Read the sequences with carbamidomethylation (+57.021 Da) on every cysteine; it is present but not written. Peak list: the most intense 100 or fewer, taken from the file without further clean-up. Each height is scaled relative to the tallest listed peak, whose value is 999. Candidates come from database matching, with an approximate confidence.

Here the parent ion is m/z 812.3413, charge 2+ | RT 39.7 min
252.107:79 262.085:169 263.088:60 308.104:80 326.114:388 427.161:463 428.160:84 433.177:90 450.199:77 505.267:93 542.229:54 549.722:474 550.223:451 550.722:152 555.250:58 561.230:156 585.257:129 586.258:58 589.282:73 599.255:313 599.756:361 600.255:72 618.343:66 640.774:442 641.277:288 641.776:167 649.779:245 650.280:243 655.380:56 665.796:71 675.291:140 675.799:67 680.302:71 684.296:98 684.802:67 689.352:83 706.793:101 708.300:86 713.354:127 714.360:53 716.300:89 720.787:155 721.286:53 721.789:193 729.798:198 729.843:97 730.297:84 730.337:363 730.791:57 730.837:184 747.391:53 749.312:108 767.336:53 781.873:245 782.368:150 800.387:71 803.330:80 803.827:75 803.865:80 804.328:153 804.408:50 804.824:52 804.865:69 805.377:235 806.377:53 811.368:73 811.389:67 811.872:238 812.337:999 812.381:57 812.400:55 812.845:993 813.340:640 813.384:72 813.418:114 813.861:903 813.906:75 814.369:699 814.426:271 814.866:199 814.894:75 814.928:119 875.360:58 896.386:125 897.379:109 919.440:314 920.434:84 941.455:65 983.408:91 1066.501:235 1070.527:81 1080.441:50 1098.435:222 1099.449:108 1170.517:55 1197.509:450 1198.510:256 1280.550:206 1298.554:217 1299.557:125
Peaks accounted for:
| m/z | ion |
|---|---|
| 326.114 | y2 |
| 427.161 | y3 |
| 875.360 | y7 |
| 252.107 | b2 |
| 589.282 | b5 |
| 749.312 | b6 |
| 896.386 | b7 |
| 983.408 | b8 |
| 1098.435 | b9 |
| 549.722 | b9++ |
| 1197.509 | b10 |
| 599.255 | b10++ |
| 1298.554 | b11 |
| 649.779 | b11++ |
| 729.798 | b12++ |
| 308.104 | y2-H2O |
| 1080.441 | b9-H2O |
| 1280.550 | b11-H2O |
| 640.774 | b11-H2O++ |
| 720.787 | b12-H2O++ |
| 803.330 | prec-H2O++ |
| 812.337 | prec++ |
| 262.085 | internal TC |
| 263.088 | internal TC isotope |
| 428.160 | y3 isotope |
| 550.223 | b9++ isotope |
| 550.722 | b9++ 2nd isotope |
| 599.756 | b10++ isotope |
| 600.255 | b10++ 2nd isotope |
| 641.277 | b11-H2O++ isotope |
| 641.776 | b11-H2O++ 2nd isotope |
| 650.280 | b11++ isotope |
| 721.286 | b12-H2O++ isotope |
| 730.297 | b12++ isotope |
| 803.827 | prec-H2O++ isotope |
| 812.845 | prec++ isotope |
| 813.340 | prec++ 2nd isotope |
| 1198.510 | b10 isotope |
| 1299.557 | b11 isotope |
Interpretation: NHIHSCFSDVTCF
Confidence: 0.99
Mods: only the fixed ones; Intensity explained: 55%; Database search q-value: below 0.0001; Species: Homo sapiens; Observed mass: 1622.668 Da; Specificity: one end was not made by the enzyme; Residues the ladder does not order: N1-H2, I3-S5

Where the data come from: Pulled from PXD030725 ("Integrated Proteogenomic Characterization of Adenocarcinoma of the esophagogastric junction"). The analysed material came from Homo sapiens. Proteomic and phosphoproteomic profiling of esophagogastric junction adenocarcinoma tumors and paired normal adjacent tissues from patients. The design supports tumor versus normal adjacent tissue comparisons and comparison of proteomic subtypes among tumors. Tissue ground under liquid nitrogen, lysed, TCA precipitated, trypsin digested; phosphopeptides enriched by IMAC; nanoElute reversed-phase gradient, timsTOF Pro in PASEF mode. The sample: material: esophagogastric junction tissue. Peptides were produced with trypsin as the protease.